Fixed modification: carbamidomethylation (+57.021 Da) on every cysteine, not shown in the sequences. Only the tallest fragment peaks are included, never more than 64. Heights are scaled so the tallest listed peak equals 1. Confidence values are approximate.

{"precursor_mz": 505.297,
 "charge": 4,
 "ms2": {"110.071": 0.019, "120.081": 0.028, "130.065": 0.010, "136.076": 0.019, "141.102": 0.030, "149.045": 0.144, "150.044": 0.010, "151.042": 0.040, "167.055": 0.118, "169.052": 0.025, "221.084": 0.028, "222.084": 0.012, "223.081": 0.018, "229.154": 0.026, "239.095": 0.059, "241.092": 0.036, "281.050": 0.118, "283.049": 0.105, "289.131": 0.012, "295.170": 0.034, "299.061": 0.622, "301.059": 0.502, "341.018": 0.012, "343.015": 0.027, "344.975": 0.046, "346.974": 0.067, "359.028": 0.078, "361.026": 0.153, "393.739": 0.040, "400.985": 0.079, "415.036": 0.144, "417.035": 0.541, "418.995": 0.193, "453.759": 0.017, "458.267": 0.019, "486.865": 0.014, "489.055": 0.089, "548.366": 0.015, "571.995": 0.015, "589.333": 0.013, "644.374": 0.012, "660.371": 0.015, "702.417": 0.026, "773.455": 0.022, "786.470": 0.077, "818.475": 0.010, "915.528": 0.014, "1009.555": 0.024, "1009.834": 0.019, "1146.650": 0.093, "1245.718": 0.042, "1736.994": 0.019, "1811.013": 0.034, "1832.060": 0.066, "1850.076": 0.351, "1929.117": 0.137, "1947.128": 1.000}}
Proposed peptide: APIR[Label:13C(6)15N(4)]PDIVNFVHTNLR[Label:13C(6)15N(4)]K[Label:13C(6)15N(2)]
Probability correct: 0.99
Modifications: a heavy SILAC label on R4, a heavy SILAC label on R16 and a heavy SILAC label on K17
Elemental formula: C72[13C]18H148N18[15N]10O23
Monoisotopic mass: 2017.1580 Da
Matched intensity: 36%
Cleavages seen: 8 of 16
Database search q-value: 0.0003
Precursor neutral mass: 2017.159 Da
Annotation: H immonium (110.07), F immonium (120.08), a2 (141.10), y6^2 (393.74), y4 (548.37), int(PIR[Label:13C(6)15N(4)]PD) (589.33), b6 (660.37), int(PIR[Label:13C(6)15N(4)]PDI) (702.42), b7 (773.46), y6 (786.47), y9 (1146.65), y10 (1245.72), y14 (1736.99), y15-18 (1832.06), y15 (1850.08), y16-18 (1929.12), y16 (1947.13)

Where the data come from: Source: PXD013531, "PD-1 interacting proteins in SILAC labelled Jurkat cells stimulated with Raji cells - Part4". organism=Homo sapiens. The sample: strain: Jurkat T cells with heavy-labelled Raji B cells; material: PD-1-OST affinity-purified complexes from cell lysate; extract: Strep-Tactin affinity purification. Digest: trypsin. Data acquired on Orbitrap Fusion Lumos. Multiply charged fragments may be listed at their singly charged m/z, since the data were charge-deconvoluted.